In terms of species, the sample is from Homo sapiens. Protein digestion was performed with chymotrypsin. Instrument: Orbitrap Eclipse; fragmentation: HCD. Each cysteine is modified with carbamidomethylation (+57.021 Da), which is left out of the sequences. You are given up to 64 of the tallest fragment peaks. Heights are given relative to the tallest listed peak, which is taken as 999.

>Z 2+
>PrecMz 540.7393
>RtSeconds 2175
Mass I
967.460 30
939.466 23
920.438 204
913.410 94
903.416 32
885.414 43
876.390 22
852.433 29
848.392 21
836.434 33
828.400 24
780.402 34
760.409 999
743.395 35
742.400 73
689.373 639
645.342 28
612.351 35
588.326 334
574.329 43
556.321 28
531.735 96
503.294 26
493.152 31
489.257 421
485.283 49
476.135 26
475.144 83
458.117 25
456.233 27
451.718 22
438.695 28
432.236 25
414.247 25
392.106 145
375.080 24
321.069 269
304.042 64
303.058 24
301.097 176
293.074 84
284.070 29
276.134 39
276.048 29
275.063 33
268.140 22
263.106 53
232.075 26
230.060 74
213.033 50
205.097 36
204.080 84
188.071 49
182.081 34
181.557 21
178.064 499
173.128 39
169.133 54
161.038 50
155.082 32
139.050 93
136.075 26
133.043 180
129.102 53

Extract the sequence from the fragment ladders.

The neutral mass is 1079.464 Da for the 2+ precursor at m/z 540.7393.

The y ions, taken from the C-terminus, build up from water plus a proton (19.018):
y1 205.097: +186.079 = W
y2 276.134: +71.037 = A
y3 432.236: +156.102 = R
y4 489.257: +57.021 = G
y5 588.326: +99.069 = V
y6 689.373: +101.047 = T
y7 760.409: +71.036 = A
y8 920.438: +160.029 = C(+57.02)
Subtract the last y ion from the whole peptide (MH+): 160.03 = C(+57.02)

b fragments, read from the N-terminus, starting with one proton (1.007):
b2 321.069: +320.062 = possibly C(+57.02) + C(+57.02)
b3 392.106: +71.037 = A
b4 493.152: +101.046 = T

Matched to CCATVGRAW, 1079.464 Da calc.

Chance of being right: 99%
Annotation: 133.04 a1 | 204.08 CA-CO internal | 205.10 y1 | 232.08 CA internal | 276.13 y2 | 293.07 a2 | 303.06 b2-H2O | 321.07 b2 | 392.11 b3 | 414.25 TVGR internal | 432.24 y3 | 438.70 b8^2 | 451.72 y8-H2O^2 | 475.14 b4-H2O | 489.26 y4 | 493.15 b4 | 531.74 parent-H2O^2 | 588.33 y5 | 689.37 y6 | 742.40 y7-H2O | 760.41 y7 | 903.42 y8-NH3 | 920.44 y8